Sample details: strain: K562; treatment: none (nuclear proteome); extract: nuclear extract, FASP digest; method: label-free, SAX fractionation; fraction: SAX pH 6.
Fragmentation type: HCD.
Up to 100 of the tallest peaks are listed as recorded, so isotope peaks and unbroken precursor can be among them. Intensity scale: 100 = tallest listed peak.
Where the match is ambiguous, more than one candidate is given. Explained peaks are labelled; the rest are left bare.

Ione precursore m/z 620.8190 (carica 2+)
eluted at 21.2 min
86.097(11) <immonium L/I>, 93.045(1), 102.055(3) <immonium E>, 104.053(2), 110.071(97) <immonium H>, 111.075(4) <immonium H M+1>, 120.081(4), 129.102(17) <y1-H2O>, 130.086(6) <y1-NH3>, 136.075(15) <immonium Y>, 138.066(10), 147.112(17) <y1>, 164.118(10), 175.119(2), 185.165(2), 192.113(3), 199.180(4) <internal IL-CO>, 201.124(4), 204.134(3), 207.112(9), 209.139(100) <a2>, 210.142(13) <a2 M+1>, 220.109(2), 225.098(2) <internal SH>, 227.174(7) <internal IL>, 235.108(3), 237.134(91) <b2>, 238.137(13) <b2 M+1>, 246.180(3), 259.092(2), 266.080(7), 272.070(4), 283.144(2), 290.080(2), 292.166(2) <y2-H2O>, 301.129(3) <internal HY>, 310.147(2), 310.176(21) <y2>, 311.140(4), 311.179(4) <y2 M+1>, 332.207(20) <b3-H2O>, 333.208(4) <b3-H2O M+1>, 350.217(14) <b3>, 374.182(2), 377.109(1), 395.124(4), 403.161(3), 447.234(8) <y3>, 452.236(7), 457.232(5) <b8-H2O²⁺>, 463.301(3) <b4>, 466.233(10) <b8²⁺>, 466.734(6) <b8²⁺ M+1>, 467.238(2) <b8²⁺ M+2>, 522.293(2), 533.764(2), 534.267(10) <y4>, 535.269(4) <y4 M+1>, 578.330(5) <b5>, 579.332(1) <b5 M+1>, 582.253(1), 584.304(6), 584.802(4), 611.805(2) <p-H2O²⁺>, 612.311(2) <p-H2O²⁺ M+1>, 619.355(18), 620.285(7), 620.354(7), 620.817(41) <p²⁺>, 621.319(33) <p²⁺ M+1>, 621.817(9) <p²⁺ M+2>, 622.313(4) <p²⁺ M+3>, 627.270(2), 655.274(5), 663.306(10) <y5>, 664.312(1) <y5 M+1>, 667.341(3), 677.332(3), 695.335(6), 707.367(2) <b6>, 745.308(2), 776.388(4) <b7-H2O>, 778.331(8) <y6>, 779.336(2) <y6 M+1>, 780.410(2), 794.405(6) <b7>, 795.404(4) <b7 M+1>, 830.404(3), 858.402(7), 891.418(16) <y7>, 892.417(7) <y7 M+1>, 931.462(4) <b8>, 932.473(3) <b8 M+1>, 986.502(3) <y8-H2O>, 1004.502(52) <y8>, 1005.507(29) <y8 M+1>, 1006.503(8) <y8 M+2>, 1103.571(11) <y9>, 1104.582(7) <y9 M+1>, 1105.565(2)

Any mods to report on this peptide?
No, none.

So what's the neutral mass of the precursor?
The calculation (m/z − 1.00728) × 2 returns 1239.623 Da.

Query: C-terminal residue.
Residue: lysine (K).

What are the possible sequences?
HVILDESHYK
Confidence: 99%
Lower-ranked matches: -